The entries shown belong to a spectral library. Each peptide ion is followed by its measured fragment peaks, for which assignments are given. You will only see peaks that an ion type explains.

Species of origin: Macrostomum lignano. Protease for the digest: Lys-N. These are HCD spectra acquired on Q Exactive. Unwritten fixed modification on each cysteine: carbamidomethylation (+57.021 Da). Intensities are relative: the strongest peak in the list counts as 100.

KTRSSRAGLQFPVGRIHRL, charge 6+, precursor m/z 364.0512
101.07 9 Imm-Q
110.07 6 Imm-H
112.09 3 Imm-R-NH3
120.08 100 Imm-F
132.10 2 y1
169.13 7 int(PV-CO)
197.13 2 int(PV)
316.54 3 y8³⁺
319.86 12 b9³⁺
367.73 2 y6-NH3²⁺
376.24 17 y6²⁺
414.23 9 b8-NH3²⁺
417.26 2 y7-NH3²⁺
422.74 5 b8²⁺
425.26 3 y3
425.77 20 y7²⁺
470.77 11 b9-NH3²⁺
474.30 36 y8²⁺
479.29 23 b9²⁺
534.80 5 b10-NH3²⁺
538.35 3 y4
543.31 14 b10²⁺
734.44 5 y6-NH3
833.51 2 y7-NH3
Confidence: 99%

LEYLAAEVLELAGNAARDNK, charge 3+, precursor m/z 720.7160
102.06 11 Imm-E
129.10 7 y1-H2O
136.08 53 Imm-Y
143.08 8 int(AA)
157.13 3 int(LA-CO)
185.13 7 int(LA)
201.09 10 int(AE)
213.16 3 int(VL)
215.14 81 a2
229.12 4 int(EV)
243.13 100 b2
249.16 25 int(YL-CO)
256.17 4 int(LAA)
261.16 17 y2
265.12 5 int(EY-CO)
272.12 16 int(AAE)
277.15 16 int(YL)
293.11 7 int(EY)
300.16 11 int(AEV)
314.17 5 int(ELA)
342.20 5 int(EVL)
348.19 10 int(YLA)
356.22 3 int(LEL)
371.19 12 int(AAEV)
385.21 8 int(LAAE)
388.19 6 b3-H2O
406.20 29 b3
413.24 5 int(AEVL)
419.23 3 int(YLAA)
477.24 5 int(EYLA)
532.28 4 y4
579.80 3 y11²⁺
603.32 6 y5
636.34 6 y12²⁺
674.36 6 y6
685.87 5 y13²⁺
750.40 6 y14²⁺
785.91 12 y15²⁺
788.40 4 y7
821.43 23 y16²⁺
828.40 6 y8-NH3
845.42 35 y8
877.97 8 y17²⁺
899.44 6 y9-NH3
916.46 35 y9
959.51 12 y18²⁺
1012.52 4 y10-NH3
1029.54 24 y10
1141.56 4 y11-NH3
1158.59 22 y11
1271.67 19 y12
1370.74 7 y13
1499.78 3 y14
Confidence: 99%

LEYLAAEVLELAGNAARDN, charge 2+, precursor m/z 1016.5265
136.08 57 Imm-Y
185.13 16 int(LA)
215.14 22 a2
243.13 100 b2
249.16 17 int(YL-CO)
256.17 10 int(LAA)
272.12 9 int(AAE)
277.16 19 int(YL)
293.11 13 int(EY)
314.17 15 int(ELA)
348.19 20 int(YLA)
371.19 8 int(AAEV)
385.21 14 int(LAAE)
387.16 7 y3-NH3
388.19 14 b3-H2O
404.19 21 y3
406.20 80 b3
427.26 7 int(LELA)
458.20 7 y4-NH3
475.23 21 y4
477.24 26 int(EYLA)
491.29 10 a4
519.28 12 b4
546.26 15 y5
562.33 8 a5
590.32 15 b5
660.31 21 y6
661.36 15 b6
700.30 24 y7-NH3
717.33 91 y7
771.34 15 y8-NH3
788.37 67 y8
790.40 22 b7
884.42 14 y9-NH3
889.47 19 b8
901.45 51 y9
1013.47 15 y10-NH3
1030.49 59 y10
1126.55 19 y11-NH3
1143.58 71 y11
1225.62 13 y12-NH3
1242.64 42 y12
1354.67 13 y13-NH3
1371.69 33 y13
1425.70 11 y14-NH3
1442.72 40 y14
1496.74 10 y15-NH3
1513.76 31 y15
Confidence: 99%